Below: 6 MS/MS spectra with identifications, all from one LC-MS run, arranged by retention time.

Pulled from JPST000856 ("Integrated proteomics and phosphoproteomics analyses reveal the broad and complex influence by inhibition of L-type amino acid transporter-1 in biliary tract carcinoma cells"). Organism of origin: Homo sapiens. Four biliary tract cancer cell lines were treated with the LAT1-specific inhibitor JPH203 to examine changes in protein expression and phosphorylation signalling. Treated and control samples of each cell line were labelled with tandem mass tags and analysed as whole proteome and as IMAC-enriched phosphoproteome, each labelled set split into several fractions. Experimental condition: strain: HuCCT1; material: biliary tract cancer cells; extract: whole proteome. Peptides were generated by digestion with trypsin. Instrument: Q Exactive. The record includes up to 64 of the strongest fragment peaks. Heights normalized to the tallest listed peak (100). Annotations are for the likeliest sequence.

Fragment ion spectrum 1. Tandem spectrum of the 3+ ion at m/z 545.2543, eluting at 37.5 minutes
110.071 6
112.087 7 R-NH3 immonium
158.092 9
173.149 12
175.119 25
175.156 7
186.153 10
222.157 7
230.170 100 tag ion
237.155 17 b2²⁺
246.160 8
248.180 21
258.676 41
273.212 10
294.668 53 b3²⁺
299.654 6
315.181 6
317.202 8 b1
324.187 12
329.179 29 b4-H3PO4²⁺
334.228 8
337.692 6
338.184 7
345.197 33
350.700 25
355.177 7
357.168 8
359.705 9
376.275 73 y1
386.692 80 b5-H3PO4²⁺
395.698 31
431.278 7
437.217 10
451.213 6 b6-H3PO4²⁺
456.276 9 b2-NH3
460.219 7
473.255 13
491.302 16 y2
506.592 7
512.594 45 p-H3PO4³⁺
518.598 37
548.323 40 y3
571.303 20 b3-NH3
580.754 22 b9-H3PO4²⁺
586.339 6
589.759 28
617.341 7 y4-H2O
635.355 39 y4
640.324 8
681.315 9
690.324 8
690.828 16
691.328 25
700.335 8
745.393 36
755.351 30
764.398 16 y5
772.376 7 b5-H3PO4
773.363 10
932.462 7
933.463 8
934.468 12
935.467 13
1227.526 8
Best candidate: [TMT6plex]-SRDS[Phospho]DESGDK[TMT6plex]
Estimated confidence: confident, 99%
Chemical formula: C56[13C]8H107N16[15N]2O29P
Theoretical neutral mass: 1632.7398 Da
Mass error: +0.8 ppm

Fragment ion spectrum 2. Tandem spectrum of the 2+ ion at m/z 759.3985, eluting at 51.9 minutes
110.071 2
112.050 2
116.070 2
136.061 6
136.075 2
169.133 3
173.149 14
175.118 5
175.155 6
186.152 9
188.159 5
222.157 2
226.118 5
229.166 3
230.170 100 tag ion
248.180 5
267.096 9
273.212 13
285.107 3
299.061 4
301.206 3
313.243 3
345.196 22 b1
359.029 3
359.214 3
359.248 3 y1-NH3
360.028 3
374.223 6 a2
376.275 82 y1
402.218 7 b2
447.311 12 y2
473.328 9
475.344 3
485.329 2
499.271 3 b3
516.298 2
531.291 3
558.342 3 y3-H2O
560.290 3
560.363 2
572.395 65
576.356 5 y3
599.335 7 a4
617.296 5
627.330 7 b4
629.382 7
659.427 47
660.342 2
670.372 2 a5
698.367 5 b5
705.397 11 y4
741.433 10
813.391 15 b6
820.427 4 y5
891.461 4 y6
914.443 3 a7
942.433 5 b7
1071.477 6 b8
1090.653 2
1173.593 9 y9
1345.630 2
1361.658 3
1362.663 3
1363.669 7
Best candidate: [TMT6plex]-DGPQADEEAK[TMT6plex]
Estimated confidence: confident, 99%
Chemical formula: C58[13C]8H106N14[15N]2O24
Theoretical neutral mass: 1516.7775 Da
Mass error: +3.3 ppm

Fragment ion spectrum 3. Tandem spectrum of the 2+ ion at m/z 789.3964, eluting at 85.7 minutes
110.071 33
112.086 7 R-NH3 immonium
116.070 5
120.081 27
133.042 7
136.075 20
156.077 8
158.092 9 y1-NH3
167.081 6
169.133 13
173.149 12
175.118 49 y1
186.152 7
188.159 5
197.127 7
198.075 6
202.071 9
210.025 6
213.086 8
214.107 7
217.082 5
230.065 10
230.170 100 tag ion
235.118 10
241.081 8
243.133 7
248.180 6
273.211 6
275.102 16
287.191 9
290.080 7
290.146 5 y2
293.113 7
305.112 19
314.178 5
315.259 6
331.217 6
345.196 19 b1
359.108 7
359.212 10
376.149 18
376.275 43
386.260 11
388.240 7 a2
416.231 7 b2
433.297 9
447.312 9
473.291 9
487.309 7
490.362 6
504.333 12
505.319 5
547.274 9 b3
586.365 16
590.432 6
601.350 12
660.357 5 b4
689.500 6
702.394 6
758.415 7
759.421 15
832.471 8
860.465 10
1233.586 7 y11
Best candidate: [TMT6plex]-DAMLELNASNDR
Estimated confidence: confident, 99%
Chemical formula: C61[13C]4H109N18[15N]O24S
Theoretical neutral mass: 1576.7718 Da
Mass error: +4.1 ppm

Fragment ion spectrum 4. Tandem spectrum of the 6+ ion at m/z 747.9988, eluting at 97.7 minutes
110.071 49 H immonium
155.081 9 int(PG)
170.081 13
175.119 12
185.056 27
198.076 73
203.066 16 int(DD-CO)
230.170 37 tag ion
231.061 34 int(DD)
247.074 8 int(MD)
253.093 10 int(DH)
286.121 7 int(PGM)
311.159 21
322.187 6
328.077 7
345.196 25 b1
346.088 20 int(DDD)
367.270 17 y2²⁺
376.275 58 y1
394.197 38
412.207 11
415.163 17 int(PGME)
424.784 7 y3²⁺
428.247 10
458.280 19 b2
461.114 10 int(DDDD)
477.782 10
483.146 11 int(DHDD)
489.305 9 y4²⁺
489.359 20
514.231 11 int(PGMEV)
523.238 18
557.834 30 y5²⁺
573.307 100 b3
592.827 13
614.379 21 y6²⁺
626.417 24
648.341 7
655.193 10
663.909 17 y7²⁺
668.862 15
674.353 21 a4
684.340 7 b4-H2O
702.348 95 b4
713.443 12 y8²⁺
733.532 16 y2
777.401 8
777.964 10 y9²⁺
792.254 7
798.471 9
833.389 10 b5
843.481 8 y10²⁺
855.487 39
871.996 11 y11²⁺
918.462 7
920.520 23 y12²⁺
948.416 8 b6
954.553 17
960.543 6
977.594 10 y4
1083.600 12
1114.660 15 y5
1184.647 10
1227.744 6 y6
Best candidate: [TMT6plex]-DLDEMDDDDDDDDVGDHDDDHPGMEVVLHEDK[TMT6plex]K[TMT6plex]
Estimated confidence: confident, 99%
Chemical formula: C175[13C]12H283N44[15N]3O76S2
Theoretical neutral mass: 4481.9480 Da
Mass error: +0.3 ppm

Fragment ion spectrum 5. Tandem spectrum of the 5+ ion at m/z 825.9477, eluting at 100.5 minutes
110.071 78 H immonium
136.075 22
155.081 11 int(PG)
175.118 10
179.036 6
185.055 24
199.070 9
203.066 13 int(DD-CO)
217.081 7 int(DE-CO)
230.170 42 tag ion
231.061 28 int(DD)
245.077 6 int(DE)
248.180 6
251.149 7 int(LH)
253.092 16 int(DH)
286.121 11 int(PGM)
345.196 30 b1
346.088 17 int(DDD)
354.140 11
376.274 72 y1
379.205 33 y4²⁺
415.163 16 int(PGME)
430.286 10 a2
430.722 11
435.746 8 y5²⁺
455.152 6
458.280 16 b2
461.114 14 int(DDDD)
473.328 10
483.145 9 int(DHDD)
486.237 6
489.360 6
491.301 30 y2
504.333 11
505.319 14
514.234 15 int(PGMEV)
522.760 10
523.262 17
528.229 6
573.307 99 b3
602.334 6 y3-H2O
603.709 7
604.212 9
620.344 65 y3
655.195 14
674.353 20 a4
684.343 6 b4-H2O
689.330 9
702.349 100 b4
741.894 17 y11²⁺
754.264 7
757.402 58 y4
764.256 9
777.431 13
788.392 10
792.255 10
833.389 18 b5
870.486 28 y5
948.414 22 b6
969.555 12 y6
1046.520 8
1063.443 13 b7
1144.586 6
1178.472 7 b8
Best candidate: [TMT6plex]-DLDEMDDDDDDDDVGDHDDDHPGMEVVLHEDK[TMT6plex]
Estimated confidence: probable, 90%
Chemical formula: C161[13C]8H251N41[15N]2O73S2
Theoretical neutral mass: 4124.6901 Da
Mass error: +2.9 ppm

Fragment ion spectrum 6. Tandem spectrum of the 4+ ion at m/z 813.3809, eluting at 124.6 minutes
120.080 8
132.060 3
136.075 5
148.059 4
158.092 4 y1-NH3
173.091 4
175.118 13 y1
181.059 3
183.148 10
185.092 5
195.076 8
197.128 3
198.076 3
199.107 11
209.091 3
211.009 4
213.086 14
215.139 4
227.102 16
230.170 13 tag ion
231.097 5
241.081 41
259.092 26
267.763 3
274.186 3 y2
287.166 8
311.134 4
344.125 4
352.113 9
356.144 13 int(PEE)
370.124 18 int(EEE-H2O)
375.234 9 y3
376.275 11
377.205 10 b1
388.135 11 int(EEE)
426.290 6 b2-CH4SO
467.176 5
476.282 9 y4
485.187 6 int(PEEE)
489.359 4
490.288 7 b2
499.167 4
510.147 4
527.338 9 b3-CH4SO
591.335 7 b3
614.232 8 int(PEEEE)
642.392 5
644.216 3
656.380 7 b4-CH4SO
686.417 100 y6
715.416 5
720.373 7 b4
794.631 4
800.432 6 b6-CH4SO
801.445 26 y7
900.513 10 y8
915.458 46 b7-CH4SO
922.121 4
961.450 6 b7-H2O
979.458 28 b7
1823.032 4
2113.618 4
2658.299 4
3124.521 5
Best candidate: [TMT6plex]-M[Oxidation]LTESGDPEEEEEEEEELVDPLTTVR
Estimated confidence: probable, 90%
Chemical formula: C132[13C]4H217N30[15N]O58S
Theoretical neutral mass: 3249.4809 Da
Mass error: +4.2 ppm